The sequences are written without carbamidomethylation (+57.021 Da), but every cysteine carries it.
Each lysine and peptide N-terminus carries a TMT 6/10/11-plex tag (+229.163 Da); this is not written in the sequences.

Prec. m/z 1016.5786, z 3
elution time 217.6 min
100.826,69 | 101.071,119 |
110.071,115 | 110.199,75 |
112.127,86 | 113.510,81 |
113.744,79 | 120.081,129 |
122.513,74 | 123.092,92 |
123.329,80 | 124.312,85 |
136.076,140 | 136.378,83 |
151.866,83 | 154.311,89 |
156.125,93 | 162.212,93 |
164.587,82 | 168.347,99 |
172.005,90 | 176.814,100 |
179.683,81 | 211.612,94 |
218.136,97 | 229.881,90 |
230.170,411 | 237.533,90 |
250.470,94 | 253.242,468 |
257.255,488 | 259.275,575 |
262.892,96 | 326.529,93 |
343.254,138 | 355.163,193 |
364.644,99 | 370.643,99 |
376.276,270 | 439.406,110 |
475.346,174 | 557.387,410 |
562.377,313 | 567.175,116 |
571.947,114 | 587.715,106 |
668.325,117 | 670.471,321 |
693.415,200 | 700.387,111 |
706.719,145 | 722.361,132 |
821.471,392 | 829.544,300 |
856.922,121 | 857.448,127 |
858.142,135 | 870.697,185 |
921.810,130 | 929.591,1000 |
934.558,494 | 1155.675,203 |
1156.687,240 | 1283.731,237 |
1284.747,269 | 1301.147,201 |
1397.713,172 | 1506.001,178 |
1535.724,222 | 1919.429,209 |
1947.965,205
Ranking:
1) IITITGTPEQIQNAQYLLQMSVK, confident
Modifications: only the fixed ones | Chemical formula: C131[13C]8H233N31[15N]2O40S | Calculated monoisotopic mass: 3046.7142 Da | Bonds covered: 12 of 22 | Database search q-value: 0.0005 | Source protein: Heterogeneous nuclear ribonucleoprotein K (MGAL_10B008791, A0A8B6C7U1) | Protein positions: 511-533 | Protein's organism: Mytilus galloprovincialis | Observed mass: 3046.714 Da
What each peak is:
- 101.071: imm. Q
- 136.076: imm. Y
- 230.170: cleaved tag
- 343.254: b1
- 355.163: internal PEQ
- 376.276: y1
- 475.346: y2
- 557.387: b3
- 562.377: y3
- 670.471: b4
- 693.415: y4
- 821.471: y5
- 929.591: b7
- 934.558: y6
- 1155.675: b9
- 1156.687: b9 isotope
- 1283.731: b10

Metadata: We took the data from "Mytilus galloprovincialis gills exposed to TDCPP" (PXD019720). The sample was prepared from Mytilus galloprovincialis. The sample: run type: fraction series; material: gills; mixed conditions: control, solvent control (acetone) and TDCPP 10 µg/L at 7 and 28 days; extract: high pH reversed-phase peptide fraction; fraction: fraction 8. Proteins were digested with trypsin. The spectra were recorded on LTQ Orbitrap Elite.